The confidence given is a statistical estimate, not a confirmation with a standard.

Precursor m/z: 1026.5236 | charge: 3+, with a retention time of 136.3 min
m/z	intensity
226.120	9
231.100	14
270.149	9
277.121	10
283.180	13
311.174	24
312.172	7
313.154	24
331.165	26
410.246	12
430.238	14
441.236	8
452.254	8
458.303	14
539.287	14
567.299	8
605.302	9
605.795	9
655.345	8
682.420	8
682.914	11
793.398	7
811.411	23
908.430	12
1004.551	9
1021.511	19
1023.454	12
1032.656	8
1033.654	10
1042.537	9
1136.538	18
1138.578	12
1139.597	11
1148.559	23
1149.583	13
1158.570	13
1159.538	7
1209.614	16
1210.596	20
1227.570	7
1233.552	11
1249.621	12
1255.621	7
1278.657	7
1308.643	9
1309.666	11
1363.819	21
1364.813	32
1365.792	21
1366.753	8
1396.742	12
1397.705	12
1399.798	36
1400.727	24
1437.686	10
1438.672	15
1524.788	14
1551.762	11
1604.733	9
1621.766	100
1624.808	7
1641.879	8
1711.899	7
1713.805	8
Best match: EFFVTSAPWSVIDQQAIHPELN[Deamidated]GATYR [0.40]
Neutral mass: 3076.549 Da
Annotation: 567.299: y5+; 1021.511: y9+; 1158.570: y10+; 1713.805: y15+; 1148.559: y20++; 277.121: b2+; 1139.597: y20-H2O++

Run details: Taxonomy: Homo sapiens. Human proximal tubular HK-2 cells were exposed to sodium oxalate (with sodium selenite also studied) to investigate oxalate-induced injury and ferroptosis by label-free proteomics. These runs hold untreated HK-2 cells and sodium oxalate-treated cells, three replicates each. Sample details: strain: HK-2; material: cells; treatment: sodium oxalate. Peptides were generated by digestion with trypsin. The instrument was Q Exactive, and the fragmentation method was HCD.